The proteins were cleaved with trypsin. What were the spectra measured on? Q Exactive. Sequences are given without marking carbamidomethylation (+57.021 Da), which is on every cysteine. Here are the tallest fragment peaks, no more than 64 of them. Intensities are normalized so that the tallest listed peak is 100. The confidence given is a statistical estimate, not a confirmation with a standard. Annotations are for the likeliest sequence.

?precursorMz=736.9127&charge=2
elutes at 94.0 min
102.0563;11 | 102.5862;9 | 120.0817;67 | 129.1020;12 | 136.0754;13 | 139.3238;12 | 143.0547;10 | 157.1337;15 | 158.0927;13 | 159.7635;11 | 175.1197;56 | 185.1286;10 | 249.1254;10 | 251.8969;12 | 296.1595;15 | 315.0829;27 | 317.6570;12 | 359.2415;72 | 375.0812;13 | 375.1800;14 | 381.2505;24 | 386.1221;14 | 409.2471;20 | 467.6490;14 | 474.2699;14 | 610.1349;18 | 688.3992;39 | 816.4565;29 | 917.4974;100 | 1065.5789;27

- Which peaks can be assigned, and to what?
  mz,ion
175.1197,y1 +R
359.2415,y3 +AL
474.2699,y4 +D
688.3992,y6 +TL
816.4565,y7 +Q
917.4974,y8 +T
296.1595,b3 +[Gln->pyro-Glu]-QLA
409.2471,b4 +L
158.0927,y1-NH3
381.2505,a4
157.1337,internal LA-CO
185.1286,internal LA
249.1254,internal FT
120.0817,F immonium

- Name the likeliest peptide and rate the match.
  [Gln->pyro-Glu]-QLALFTQTLDALR [high, 99%]

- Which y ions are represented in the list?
  y1, y3, y4, y6, y7 and y8.

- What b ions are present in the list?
  b3 and b4.

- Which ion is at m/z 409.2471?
  Ion b4 is the peak at m/z 409.2471: the first 4 residues (QLAL), charge 1+.

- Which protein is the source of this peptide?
  Alanine racemase (alr, A0A0B7GU37, Treponema phagedenis), residues 180 to 192.